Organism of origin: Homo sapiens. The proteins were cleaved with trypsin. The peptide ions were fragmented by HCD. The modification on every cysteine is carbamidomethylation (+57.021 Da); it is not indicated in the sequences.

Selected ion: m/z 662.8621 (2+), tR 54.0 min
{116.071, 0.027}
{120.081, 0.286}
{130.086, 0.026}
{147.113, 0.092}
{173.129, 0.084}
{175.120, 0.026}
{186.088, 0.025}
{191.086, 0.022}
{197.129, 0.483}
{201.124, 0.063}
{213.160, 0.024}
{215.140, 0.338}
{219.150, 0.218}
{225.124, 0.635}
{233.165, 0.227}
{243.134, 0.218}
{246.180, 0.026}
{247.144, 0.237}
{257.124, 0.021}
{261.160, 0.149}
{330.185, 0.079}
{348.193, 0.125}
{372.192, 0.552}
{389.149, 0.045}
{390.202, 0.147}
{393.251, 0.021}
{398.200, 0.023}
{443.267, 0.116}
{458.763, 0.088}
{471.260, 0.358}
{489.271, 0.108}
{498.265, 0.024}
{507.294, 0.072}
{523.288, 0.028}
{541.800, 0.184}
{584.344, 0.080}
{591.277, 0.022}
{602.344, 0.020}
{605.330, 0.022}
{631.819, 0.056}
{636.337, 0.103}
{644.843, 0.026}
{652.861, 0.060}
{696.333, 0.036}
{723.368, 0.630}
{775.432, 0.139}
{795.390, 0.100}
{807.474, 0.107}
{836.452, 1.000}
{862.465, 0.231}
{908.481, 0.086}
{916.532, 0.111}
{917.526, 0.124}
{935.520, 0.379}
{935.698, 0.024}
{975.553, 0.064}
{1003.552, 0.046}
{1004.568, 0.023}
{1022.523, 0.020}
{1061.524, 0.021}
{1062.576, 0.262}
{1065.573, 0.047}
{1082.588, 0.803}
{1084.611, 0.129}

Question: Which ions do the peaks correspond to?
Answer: 147.113 (y1); 246.180 (y2); 393.251 (y3); 507.294 (y4); 636.337 (y5); 723.368 (y6); 836.452 (y7); 935.520 (y8); 1082.588 (y9); 541.800 (y9++); 243.134 (b2); 390.202 (b3); 489.271 (b4); 130.086 (y1-NH3); 225.124 (b2-H2O); 372.192 (b3-H2O); 471.260 (b4-H2O); 584.344 (b5-H2O); 1061.524 (b9-H2O); 116.071 (a1); 215.140 (a2); 173.129 (int. LS-CO); 201.124 (int. LS); 213.160 (int. VL); 219.150 (int. VF-CO); 247.144 (int. VF); 120.081 (immonium F)

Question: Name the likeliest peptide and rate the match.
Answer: (ac)-TVFVLSENFVK (confidence 0.99)

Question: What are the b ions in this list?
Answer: b2, b3 and b4.

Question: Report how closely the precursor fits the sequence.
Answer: Theory gives m/z 662.8610; the error is then +1.7 ppm.

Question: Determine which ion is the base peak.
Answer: m/z 836.452 = y7; the last 7 residues (LSENFVK), charge 1+.

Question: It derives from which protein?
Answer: Toll-like receptor 2 (TLR2, O60603), residues 699 to 709.